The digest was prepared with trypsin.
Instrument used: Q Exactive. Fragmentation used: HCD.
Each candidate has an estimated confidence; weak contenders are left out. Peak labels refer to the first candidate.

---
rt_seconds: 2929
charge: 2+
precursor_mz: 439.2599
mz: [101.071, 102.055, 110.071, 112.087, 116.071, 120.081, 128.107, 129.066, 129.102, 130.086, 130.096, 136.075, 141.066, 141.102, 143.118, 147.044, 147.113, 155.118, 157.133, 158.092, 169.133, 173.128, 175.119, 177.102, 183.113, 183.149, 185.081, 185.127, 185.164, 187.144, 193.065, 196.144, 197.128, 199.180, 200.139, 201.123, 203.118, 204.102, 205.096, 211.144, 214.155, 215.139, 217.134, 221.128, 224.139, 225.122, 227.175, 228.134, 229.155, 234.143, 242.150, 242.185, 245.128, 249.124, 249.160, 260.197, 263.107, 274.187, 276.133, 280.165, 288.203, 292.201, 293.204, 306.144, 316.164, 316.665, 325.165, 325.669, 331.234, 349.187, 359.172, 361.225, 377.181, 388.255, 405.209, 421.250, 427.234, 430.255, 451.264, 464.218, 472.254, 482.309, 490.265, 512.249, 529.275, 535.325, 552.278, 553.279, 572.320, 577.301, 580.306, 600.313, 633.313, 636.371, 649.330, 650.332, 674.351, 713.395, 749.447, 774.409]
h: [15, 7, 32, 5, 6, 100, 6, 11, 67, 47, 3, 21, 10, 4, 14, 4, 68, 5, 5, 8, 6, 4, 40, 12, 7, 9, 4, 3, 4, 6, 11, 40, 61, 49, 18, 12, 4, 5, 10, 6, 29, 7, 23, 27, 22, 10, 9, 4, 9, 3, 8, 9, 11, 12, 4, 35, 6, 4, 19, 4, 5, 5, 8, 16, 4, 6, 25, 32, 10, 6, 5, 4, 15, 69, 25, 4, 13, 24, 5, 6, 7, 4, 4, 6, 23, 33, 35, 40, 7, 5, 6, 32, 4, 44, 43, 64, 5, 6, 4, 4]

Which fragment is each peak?
a1 (101.071), F immonium (120.081), y1-18 (129.102), y1-17 (130.086), y1 (147.113), a2 (214.155), b2-18 (224.139), b2-17 (225.122), b2 (242.150), y2-18 (242.185), y2 (260.197), int(FGA) (276.133), int(TFG) (306.144), y3 (331.234), int(TFGA) (377.181), y4 (388.255), precursor-18^2 (430.255), b4-18 (472.254), b4 (490.265), b5-18 (529.275), y5 (535.325), b6-18 (600.313), y6 (636.371), b7-18 (713.395)

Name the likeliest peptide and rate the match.
QLTFGALK 99%

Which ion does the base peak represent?
What appears at m/z 120.081 is F immonium, namely the immonium ion of phenylalanine.

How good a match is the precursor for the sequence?
Computed m/z 439.2607, giving -1.9 ppm error.